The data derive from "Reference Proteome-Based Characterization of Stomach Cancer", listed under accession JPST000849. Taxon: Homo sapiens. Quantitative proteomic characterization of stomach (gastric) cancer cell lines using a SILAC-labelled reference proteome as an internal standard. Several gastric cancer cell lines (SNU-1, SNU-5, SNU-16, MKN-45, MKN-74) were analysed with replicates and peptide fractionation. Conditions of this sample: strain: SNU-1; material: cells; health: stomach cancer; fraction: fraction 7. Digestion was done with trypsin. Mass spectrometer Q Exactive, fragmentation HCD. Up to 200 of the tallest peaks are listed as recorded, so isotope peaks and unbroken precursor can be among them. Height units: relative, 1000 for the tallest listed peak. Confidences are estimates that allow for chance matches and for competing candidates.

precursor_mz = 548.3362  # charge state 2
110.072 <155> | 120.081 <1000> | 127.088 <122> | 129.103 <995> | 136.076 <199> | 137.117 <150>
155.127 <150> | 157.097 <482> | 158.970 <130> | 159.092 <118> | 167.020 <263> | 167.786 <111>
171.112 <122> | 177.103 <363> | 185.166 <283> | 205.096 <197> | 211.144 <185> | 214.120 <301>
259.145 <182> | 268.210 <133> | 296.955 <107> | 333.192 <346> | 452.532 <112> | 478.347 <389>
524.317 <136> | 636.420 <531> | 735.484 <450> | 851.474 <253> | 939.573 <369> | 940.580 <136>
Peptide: GVGFVASPLLK(+8.01)
Confidence: 99%
Modified residues: a heavy SILAC label on K11
Formula: C46[13C]6H86N10[15N]2O13
Calculated mass: 1094.6579 Da
Precursor mass error: -0.1 ppm
Bond coverage: 7 of 10
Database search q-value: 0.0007
Source protein: Arylsulfatase B (ARSB, P15848)
Position in protein: 328-338
Species: Homo sapiens
Measured neutral mass: 1094.658 Da
Fragment ions:
120.081,F immonium
129.103,a2
636.420,y6
157.097,b2
735.484,y7
478.347,y4
939.573,y9
177.103,int GF-CO
214.120,b3
205.096,int GF
211.144,int PL
155.127,y1
137.117,y1-H2O
940.580,y9 13C
268.210,y2
171.112,int VA